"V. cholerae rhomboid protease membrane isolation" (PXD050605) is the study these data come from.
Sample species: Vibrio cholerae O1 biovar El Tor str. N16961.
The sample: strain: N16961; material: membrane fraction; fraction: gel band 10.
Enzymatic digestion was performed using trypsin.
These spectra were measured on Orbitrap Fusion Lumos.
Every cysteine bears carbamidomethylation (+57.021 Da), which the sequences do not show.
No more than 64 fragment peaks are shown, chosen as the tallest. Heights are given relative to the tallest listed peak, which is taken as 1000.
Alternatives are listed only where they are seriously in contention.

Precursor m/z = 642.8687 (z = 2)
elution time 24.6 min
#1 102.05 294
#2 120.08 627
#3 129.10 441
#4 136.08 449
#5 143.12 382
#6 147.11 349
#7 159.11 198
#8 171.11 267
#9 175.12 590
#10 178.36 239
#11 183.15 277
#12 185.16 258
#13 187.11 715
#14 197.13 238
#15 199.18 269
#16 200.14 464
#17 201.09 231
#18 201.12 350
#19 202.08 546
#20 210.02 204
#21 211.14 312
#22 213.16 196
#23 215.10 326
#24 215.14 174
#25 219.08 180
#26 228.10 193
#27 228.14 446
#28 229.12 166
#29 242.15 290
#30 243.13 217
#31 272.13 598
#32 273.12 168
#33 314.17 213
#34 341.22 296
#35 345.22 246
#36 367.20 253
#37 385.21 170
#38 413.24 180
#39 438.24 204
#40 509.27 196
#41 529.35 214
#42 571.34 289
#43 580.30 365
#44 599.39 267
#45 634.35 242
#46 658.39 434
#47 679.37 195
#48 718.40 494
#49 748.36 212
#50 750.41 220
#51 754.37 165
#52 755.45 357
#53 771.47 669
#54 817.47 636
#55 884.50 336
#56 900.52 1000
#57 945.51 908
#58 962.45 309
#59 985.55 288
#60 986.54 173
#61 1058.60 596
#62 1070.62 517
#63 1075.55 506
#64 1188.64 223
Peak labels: 102.05 is imm. E; 159.11 is a2; 175.12 is y1; 187.11 is b2; 571.34 is y4; 755.45 is y6; 884.50 is y7; 985.55 is y8
ID: SVLTELAPWLR
Match confidence: 0.90
Modifications: none | Elemental formula: C60H97N15O16 | Share of listed intensity explained: 14% | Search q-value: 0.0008 | Organism: Vibrio cholerae | Precursor neutral mass: 1283.723 Da
Likely also present: DVGIEIEAIAVR [z=2] - 215.10 is b2; 272.13 is b3; 345.22 is y3; 529.35 is y5; 658.39 is y6; 771.47 is y7; 900.52 is y8; 1070.62 is y10